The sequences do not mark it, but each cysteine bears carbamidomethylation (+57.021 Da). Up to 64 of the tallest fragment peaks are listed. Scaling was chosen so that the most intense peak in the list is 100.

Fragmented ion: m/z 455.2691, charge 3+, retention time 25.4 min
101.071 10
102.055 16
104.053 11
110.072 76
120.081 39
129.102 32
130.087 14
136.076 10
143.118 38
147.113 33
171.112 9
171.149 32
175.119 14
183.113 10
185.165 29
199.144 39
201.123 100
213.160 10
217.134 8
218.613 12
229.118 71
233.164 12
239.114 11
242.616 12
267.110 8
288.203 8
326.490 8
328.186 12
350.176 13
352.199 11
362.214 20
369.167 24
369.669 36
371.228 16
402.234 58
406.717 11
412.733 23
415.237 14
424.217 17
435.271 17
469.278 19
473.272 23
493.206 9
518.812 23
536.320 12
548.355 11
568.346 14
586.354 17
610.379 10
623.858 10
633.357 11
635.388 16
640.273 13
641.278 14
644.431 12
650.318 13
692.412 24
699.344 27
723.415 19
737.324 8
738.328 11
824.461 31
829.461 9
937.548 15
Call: VEVVITHLAPGTK [99%]
Precursor error: -1.2 ppm
Explained intensity: 58%
Backbone bonds with an ion: 9 of 12
Observed mass: 1362.785 Da
Order not shown by the fragments: V1-E2, P10-T12
Assignments:
147.113 → y1
402.234 → y4
473.272 → y5
586.354 → y6
723.415 → y7
362.214 → y7++
824.461 → y8
412.733 → y8++
937.548 → y9
469.278 → y9++
518.812 → y10++
568.346 → y11++
229.118 → b2
328.186 → b3
129.102 → y1-H2O
130.087 → y1-NH3
623.858 → y12-H2O++
201.123 → a2
171.149 → internal VV-CO
185.165 → internal VI-CO
199.144 → internal VV
213.160 → internal VI
239.114 → internal TH
352.199 → internal ITH
102.055 → immonium E
110.072 → immonium H

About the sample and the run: The specimen is from Homo sapiens. The sample: run type: fraction series; strain: Hep3B; material: cells; health: hepatocellular carcinoma; method: Q Exactive, data-dependent LC-MS/MS; fraction: fraction 10. The technique used to fragment the peptides was HCD.